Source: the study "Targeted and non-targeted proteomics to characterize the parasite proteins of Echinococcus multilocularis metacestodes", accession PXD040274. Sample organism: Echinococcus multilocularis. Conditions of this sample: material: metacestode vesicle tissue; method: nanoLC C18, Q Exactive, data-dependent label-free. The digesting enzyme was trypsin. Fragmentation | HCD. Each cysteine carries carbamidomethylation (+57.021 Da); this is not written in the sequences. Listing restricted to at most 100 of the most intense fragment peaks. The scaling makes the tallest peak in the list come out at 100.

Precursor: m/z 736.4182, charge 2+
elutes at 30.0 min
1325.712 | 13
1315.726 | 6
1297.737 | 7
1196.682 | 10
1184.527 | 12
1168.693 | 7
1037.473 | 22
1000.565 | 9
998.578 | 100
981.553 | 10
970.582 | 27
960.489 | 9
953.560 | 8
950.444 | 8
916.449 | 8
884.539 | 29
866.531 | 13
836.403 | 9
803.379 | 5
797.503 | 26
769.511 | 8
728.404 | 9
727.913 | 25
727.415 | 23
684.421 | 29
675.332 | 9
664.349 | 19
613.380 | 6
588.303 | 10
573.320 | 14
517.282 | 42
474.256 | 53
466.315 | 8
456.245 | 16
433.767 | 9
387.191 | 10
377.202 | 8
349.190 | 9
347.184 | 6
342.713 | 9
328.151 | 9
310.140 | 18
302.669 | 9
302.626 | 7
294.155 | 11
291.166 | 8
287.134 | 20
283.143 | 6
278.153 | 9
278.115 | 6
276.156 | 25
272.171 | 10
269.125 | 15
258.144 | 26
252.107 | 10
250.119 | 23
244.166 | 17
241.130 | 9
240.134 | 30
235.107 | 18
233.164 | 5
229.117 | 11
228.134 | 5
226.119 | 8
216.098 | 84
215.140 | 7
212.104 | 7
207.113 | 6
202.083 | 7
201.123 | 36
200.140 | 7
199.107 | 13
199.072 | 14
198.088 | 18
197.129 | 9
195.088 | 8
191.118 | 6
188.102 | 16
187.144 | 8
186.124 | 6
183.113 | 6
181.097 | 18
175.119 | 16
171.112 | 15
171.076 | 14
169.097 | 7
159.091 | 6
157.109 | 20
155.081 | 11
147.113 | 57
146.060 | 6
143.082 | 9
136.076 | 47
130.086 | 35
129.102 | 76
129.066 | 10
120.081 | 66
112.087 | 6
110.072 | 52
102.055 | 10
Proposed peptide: RPVIFALSNPTEK
ID confidence: firm, 99%
Not ruled out: none in contention
Elemental formula: C67H110N18O19
Theoretical neutral mass: 1470.8195 Da
Protein match: NADP dependent malic enzyme (EmuJ_000695200, A0A068Y3R1)
Organism: Echinococcus multilocularis
Neutral mass: 1470.822 Da
Annotated peaks: 147.113 [y1], 276.156 [y2], 377.202 [y3], 474.256 [y4], 588.303 [y5], 675.332 [y6], 1315.726 [y12], 466.315 [b4], 613.380 [b5], 684.421 [b6], 342.713 [b6^2], 797.503 [b7], 884.539 [b8], 998.578 [b9], 1196.682 [b11], 1325.712 [b12], 129.102 [y1-18], 130.086 [y1-17], 258.144 [y2-18], 456.245 [y4-18], 866.531 [b8-18], 433.767 [b8-18^2], 981.553 [b9-17], 769.511 [a7], 970.582 [a9], 727.415 [parent-18^2], 310.140 [internal PTE-18], 328.151 [internal PTE], 102.055 [E immonium], 112.087 [R-17 immonium], 120.081 [F immonium], 727.913 [parent-18^2 M+1]